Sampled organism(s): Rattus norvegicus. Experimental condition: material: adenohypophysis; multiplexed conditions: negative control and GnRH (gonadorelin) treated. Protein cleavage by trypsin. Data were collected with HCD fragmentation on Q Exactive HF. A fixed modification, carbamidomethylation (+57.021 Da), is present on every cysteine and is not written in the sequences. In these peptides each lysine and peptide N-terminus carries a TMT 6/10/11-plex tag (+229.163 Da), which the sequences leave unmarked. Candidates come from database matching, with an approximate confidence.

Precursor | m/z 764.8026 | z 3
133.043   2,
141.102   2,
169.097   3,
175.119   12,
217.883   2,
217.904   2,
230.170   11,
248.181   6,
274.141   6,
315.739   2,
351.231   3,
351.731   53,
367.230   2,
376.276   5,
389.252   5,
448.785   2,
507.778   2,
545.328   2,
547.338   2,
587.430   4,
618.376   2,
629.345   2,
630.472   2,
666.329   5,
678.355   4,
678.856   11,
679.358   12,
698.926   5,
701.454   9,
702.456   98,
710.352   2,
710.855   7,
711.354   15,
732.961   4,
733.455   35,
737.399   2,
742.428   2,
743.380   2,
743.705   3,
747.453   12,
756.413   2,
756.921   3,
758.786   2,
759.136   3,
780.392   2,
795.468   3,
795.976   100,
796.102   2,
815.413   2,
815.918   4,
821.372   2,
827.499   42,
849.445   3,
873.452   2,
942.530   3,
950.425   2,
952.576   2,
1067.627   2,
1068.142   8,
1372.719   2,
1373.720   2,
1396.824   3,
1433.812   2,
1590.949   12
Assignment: KDPPPKDPVIETIR
Match probability: 99%
PTMs: only the fixed ones; Elemental formula: C96[13C]12H181N22[15N]3O28; Precursor error: +1.7 ppm; Bond coverage: 8 of 13; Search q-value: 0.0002; Order not shown by the fragments: P5-K6, P8-E11, T12-I13
Marked peaks:
175.119  y1
230.170  intact tag
351.731  b2 2+
389.252  y3
448.785  b4 2+
587.430  b1
698.926  y10 2+
702.456  b2
733.455  b7 2+
747.453  y11 2+
759.136  parent-NH3 3+
795.976  y12 2+
827.499  y7
942.530  y8
952.576  b11 2+
1590.949  y12